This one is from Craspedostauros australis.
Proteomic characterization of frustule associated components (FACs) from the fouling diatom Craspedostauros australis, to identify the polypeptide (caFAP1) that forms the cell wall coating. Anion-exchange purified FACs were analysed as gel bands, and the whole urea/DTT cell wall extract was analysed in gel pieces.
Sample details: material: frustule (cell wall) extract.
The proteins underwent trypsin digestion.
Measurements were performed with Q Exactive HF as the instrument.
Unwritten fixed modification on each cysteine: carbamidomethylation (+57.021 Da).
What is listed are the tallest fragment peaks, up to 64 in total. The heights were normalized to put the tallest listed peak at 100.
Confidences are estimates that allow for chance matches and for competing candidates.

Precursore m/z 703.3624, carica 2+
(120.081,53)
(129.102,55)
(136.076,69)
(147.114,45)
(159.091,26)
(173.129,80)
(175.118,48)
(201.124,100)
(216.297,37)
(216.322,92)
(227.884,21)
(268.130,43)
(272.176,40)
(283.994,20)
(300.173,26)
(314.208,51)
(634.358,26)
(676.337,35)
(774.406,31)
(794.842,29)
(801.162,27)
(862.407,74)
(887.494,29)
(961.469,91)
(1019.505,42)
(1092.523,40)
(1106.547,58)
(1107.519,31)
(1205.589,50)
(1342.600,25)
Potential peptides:
1. TVLMVADQMLER (99%)
Mods: none | Explained intensity: 41% | Protein's organism: Craspedostauros australis | Precursor neutral mass: 1404.710 Da
Peak labels: 175.118 y1, 676.337 y5, 862.407 y7, 961.469 y8, 1092.523 y9, 1205.589 y10, 201.124 b2, 314.208 b3, 173.129 a2